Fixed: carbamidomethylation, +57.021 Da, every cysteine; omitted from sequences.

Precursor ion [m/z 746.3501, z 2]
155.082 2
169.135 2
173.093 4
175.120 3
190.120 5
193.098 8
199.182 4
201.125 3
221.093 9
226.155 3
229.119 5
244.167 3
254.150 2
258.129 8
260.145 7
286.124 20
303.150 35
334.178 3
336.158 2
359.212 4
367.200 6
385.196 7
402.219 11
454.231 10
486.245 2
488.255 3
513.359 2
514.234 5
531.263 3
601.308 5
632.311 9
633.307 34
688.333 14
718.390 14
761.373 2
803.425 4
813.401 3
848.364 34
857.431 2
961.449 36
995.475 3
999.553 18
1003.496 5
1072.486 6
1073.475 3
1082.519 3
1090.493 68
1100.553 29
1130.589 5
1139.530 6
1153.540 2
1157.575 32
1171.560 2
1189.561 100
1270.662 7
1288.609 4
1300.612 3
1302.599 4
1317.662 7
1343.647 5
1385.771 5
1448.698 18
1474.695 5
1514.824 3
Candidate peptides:
1. MK(carb)VELCSFSGYK 90%
Monoisotopic mass: 1490.6898 Da; Precursor mass error: -2.8 ppm; Bonds covered: 7 of 11; Protein's organism: Homo sapiens; Neutral mass: 1490.686 Da
Matched peaks:
193.098  internal GY-CO
201.125  internal VE-CO
221.093  internal GY
229.119  internal VE
286.124  b2-NH3
303.150  b2
336.158  y6-NH3++
367.200  y3
385.196  b3-NH3
402.219  b3
454.231  y4
514.234  b4-NH3
531.263  b4
688.333  y6
848.364  y7
961.449  y8
1072.486  y9-H2O
1073.475  y9-NH3
1090.493  y9
1171.560  y10-H2O
1189.561  y10
1343.647  y11-NH3

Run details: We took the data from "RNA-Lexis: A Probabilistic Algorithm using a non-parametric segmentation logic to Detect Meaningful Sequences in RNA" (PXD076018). Biological source: Homo sapiens. Enzyme: trypsin. The measurements were made on Orbitrap Exploris 480. Fragments with a clear isotope pattern were recalculated as singly charged ions.